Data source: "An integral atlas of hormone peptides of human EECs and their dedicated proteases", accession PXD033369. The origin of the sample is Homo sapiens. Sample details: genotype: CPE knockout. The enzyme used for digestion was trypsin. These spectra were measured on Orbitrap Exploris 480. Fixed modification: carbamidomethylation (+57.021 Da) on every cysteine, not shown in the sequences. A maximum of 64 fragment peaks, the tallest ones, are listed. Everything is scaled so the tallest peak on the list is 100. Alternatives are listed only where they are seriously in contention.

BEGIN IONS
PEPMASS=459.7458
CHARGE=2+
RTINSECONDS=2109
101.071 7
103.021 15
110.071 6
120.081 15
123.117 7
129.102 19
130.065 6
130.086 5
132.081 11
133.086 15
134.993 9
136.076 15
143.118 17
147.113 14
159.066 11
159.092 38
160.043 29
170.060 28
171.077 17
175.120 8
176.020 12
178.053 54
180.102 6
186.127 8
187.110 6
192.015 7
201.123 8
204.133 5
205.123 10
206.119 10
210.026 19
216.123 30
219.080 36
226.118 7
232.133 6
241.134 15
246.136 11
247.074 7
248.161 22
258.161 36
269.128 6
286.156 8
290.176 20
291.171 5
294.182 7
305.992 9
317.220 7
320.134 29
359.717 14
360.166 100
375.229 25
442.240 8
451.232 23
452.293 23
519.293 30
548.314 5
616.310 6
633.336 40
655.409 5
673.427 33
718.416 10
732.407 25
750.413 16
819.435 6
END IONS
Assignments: y1 +K 147.11 | y2 +F 294.18 | y4 +PQ 519.29 | y5 +N 633.34 | y6 +V 732.41 | b2 +WV 286.16 | y1-H2O 129.10 | y1-NH3 130.09 | y5-NH3 616.31 | a2 258.16 | parent-NH3(2+) 451.23 | imm. Q 101.07 | imm. F 120.08 | imm. W 159.09
Matches:
1) WVNPQFK, confident
Modified residues: none; Theoretical neutral mass: 917.4759 Da; Error: +1.2 ppm; Matched intensity: 26%; Cleavages seen: 5 of 6; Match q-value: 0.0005; Species: Homo sapiens; Neutral mass: 917.477 Da; Order not shown by the fragments: P4-Q5